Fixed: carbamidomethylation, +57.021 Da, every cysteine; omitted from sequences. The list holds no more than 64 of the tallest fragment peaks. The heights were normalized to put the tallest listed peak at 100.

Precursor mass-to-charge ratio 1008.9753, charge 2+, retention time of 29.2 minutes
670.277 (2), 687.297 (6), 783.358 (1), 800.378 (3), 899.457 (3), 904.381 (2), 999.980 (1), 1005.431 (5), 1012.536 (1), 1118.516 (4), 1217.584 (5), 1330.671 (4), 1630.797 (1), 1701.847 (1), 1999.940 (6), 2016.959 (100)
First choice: DEAASNVIVLTNDDFEHK
Estimated confidence: 90%
Mods: none | Calculated monoisotopic mass: 2015.9436 Da | Mass error: -3.7 ppm | Explained intensity: 96% | Specificity: one end was not made by the enzyme | Stretches of unproven order: D1-A3, S5-V7, N12-K18
Fragment matches:
670.277 → b7-NH3
687.297 → b7
783.358 → b8-NH3
800.378 → b8
899.457 → b9
904.381 → y7
999.980 → prec-H2O²⁺
1005.431 → y8
1012.536 → b10
1118.516 → y9
1217.584 → y10
1330.671 → y11
1630.797 → y14
1701.847 → y15
2016.959 → prec

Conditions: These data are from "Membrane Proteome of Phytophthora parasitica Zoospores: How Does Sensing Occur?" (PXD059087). The sample was sourced from Phytophthora nicotianae. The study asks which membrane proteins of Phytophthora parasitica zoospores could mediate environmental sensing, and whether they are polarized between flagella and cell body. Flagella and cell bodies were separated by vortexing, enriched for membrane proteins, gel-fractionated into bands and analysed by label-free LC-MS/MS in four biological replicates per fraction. Flagella and cell bodies separated, membrane proteins enriched (Mem-PER kit), SDS-PAGE gel bands trypsin-digested, C18 desalted; nanoElute C18 Aurora column, timsTOF Pro, positive DDA-PASEF, PEAKS label-free quantification. Sample conditions: material: zoospore flagella membrane fraction; time: zoospore stage; medium: V8 liquid medium, then 2% water agar for 7 days, zoospores released in water; extract: membrane-enriched (Mem-PER), SDS-PAGE gel band in-gel tryptic digest. Cleaved with trypsin. The experiment used timsTOF Pro as its mass spectrometer.